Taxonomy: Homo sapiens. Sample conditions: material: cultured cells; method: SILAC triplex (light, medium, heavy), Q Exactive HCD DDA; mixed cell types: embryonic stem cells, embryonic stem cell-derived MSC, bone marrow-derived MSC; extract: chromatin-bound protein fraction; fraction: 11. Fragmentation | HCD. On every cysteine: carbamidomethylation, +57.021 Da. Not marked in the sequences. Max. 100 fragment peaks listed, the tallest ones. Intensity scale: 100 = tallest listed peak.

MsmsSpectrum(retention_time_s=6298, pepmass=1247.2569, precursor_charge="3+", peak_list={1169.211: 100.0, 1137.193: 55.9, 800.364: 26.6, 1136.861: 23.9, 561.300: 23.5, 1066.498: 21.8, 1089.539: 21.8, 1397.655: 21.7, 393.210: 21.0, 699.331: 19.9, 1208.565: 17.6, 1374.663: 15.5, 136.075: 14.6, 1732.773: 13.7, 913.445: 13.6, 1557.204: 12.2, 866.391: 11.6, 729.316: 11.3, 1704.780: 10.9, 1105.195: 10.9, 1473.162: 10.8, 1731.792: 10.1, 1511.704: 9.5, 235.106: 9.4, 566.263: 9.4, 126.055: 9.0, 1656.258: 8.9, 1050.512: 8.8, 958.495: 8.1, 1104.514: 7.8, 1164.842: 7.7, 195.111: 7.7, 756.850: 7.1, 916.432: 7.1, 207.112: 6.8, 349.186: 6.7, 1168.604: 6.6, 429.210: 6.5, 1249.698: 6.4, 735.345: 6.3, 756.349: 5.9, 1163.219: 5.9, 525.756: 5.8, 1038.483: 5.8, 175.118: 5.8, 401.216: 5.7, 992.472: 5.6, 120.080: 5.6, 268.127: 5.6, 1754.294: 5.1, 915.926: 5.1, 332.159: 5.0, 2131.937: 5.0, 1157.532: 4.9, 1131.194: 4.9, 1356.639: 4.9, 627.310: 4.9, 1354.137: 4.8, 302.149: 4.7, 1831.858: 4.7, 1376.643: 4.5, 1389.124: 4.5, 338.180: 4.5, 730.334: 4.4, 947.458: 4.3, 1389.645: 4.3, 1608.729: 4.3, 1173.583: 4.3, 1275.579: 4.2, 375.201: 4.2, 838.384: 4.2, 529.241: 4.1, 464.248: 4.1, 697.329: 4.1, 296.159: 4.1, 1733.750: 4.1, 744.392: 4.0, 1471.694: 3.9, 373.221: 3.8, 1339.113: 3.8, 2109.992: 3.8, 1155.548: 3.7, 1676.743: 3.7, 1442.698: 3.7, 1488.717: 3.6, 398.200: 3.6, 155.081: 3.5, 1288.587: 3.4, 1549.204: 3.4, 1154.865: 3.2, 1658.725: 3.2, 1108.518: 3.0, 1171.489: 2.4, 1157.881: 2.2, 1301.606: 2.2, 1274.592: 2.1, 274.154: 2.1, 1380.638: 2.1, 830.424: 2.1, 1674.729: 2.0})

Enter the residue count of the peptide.
Length: 34 residues.

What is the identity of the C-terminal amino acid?
Arginine (R)

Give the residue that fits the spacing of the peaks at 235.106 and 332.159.
Taking the difference yields 97.053, in agreement with proline (P), residue mass 97.053.

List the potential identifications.
YAPPPTPAPATQMPSTPGFVGYNPYSHLAYNNYR - near certain, 99%

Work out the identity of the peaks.
120.080 [immonium F]; 136.075 [immonium Y]; 175.118 [y1+]; 207.112 [a2+]; 235.106 [b2+]; 296.159 [int PPT]; 302.149 [int PGF]; 332.159 [b3+]; 338.180 [y2+]; 393.210 [int PPPT]; 398.200 [int PATQ]; 401.216 [a4+]; 429.210 [b4+]; 464.248 [int PPTPA]; 525.756 [y8++]; 529.241 [int PATQM]; 561.300 [int PPPTPA]; 566.263 [y4+]; 627.310 [b6+]; 699.331 [y11++]; 729.316 [y5+]; 756.349 [y12++]; 756.850 [y12++ isotope]; 800.364 [y6+]; 866.391 [y14++]; 913.445 [y7+]; 915.926 [y15++]; 916.432 [y15++ isotope]; 1050.512 [y8+]; 1066.498 [y18++]; 1108.518 [y19-NH3++]; 1136.861 [y31+++]; 1137.193 [y31+++ isotope]; 1274.592 [y22++]; 1380.638 [y11-NH3+]; 1389.124 [y24++]; 1397.655 [y11+]; 1473.162 [y26++]; 1511.704 [y12+]; 1557.204 [y28++]; 1656.258 [y30++]; 1704.780 [y31++]; 1731.792 [y14+]